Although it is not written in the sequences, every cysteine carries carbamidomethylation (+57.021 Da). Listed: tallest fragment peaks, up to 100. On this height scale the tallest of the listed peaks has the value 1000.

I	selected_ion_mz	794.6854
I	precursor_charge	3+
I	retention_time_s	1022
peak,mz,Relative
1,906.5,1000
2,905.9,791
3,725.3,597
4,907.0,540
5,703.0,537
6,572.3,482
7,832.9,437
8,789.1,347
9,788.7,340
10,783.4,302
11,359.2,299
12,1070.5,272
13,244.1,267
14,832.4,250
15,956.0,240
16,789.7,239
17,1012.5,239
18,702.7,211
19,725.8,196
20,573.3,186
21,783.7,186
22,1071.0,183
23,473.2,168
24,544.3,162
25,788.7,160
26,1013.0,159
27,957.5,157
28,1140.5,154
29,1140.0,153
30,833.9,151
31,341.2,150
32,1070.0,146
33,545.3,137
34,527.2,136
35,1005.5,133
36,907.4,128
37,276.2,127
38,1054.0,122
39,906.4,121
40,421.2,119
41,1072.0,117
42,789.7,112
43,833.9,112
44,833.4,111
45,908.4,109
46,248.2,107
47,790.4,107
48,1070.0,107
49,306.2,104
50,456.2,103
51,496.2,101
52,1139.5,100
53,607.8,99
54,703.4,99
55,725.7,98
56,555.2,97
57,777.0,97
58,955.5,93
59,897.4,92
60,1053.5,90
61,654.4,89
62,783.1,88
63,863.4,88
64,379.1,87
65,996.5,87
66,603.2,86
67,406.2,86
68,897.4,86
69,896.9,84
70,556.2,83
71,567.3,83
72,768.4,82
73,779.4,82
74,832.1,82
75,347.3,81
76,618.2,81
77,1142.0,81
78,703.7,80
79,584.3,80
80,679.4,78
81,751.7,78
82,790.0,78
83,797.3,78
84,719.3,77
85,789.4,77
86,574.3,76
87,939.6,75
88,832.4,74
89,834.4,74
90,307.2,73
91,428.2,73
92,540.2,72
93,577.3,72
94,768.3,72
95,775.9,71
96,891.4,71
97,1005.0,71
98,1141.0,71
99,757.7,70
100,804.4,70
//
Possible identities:
1. NEDNVFTIGSHGYDNNAIDMR - firm
Chemical formula: C99H148N30O37S
Precursor mass error: +0.1 ppm
Intensity explained: 30%
Cleavages seen: 9 of 20
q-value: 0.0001
From protein: Ectonucleotide pyrophosphatase/phosphodiesterase 1 (NPP1, P25353)
Position in protein: 532-552
Protein's organism: Saccharomyces cerevisiae
Stretches of unproven order: N1-E2, F6-I8, G9-H11, G12-D14, N15-I18, M20-R21
Interpreted peaks:
m/z 306.2: y2
m/z 421.2: y3
m/z 833.4: y7
m/z 725.3: y13++
m/z 905.9: y16++
m/z 955.5: y17++
m/z 1012.5: y18++
m/z 1070.0: y19++
m/z 244.1: b2
m/z 359.2: b3
m/z 473.2: b4
m/z 572.3: b5
m/z 607.8: b11++
m/z 341.2: b3-H2O
m/z 456.2: b4-NH3
m/z 555.2: b5-NH3
m/z 544.3: a5
m/z 832.4: y15++ or b15++
m/z 789.1: precursor-H2O+++
m/z 573.3: b5 13C

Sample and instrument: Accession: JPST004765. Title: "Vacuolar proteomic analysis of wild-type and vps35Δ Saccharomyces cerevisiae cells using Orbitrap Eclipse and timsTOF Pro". organism=Saccharomyces cerevisiae. Label-free proteomics of vacuoles isolated from wild-type and vps35Δ (retromer-deficient) Saccharomyces cerevisiae BY4741 cells harvested at stationary phase. The aim is to identify retromer cargoes that accumulate on vacuoles when retromer fails and that promote vacuolar membrane curvature linked to lipid droplet degradation. Conditions of this sample: strain: BY4741; material: isolated vacuoles; genotype: vps35 deletion; time: stationary phase. Digestion enzyme: trypsin. Fragments were measured at unit resolution, so match them within 0.5 m/z.